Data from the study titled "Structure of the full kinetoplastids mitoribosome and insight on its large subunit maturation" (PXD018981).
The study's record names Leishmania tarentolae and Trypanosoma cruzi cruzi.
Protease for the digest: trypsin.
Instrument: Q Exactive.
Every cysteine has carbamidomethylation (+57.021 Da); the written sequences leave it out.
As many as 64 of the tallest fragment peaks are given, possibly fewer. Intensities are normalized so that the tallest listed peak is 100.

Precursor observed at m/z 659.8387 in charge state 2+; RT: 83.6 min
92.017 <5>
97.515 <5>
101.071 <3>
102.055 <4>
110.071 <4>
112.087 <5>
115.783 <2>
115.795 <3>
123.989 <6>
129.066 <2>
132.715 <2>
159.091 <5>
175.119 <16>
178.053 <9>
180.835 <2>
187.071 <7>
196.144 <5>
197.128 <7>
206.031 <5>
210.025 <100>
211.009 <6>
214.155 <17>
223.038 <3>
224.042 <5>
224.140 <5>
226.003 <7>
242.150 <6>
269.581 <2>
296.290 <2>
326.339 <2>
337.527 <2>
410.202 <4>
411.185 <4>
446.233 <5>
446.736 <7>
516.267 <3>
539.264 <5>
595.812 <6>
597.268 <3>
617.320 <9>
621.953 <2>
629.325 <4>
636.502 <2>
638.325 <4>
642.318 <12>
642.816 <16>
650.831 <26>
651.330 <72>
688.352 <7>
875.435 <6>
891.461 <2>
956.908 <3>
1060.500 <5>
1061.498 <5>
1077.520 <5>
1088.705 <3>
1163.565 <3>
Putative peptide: QLGEWATAMRR (prob. 90%)
Modified residues: none
Chemical formula: C56H91N19O16S
Error: +1.3 ppm
Share of listed intensity explained: 48%
Bonds covered: 4 of 10
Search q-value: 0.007
Annotation:
101.07 → a1
102.06 → Imm-E
112.09 → Imm-R-NH3
159.09 → Imm-W
175.12 → y1
187.07 → GE internal
214.16 → a2
224.14 → b2-H2O
242.15 → b2
410.20 → b4-H2O
411.19 → b4-NH3
446.23 → y7(2+)
516.27 → y4-NH3
539.26 → y9(2+)
595.81 → y10(2+)
597.27 → b5-NH3
617.32 → y5-NH3
650.83 → precursor-H2O(2+)
651.33 → precursor-NH3(2+)
688.35 → y6-NH3
891.46 → y7
1060.50 → y9-NH3
1061.50 → y9-NH3 13C
1077.52 → y9